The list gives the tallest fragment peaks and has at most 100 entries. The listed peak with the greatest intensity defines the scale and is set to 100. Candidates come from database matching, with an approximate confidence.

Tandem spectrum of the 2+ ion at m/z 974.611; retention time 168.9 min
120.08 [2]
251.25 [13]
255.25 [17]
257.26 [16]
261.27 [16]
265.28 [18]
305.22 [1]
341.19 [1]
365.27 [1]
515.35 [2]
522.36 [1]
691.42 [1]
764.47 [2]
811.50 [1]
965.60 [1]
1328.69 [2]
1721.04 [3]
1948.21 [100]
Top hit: [TMTpro]-PLPQAIFLELAK[TMTpro]
Confidence: more likely than not, 80%
Annotation: y2+ at 522.36 | b2+ at 515.35 | b5+ at 811.50 | parent-H2O++ at 965.60 | parent+ at 1948.21 | immonium F at 120.08

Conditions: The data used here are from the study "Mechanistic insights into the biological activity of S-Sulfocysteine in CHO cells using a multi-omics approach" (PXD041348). Organism of origin: Cricetulus griseus. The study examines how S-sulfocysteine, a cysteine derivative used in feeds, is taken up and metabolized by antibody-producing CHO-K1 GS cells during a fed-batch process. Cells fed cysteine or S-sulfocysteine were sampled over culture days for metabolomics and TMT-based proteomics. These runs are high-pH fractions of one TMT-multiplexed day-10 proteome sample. Sample conditions: run type: fraction series; strain: CHO-K1 GS; material: cells; extract: tryptic peptides, high pH reversed-phase fraction; fraction: fraction 4. Digestion was done with trypsin. The instrument used was timsTOF Pro.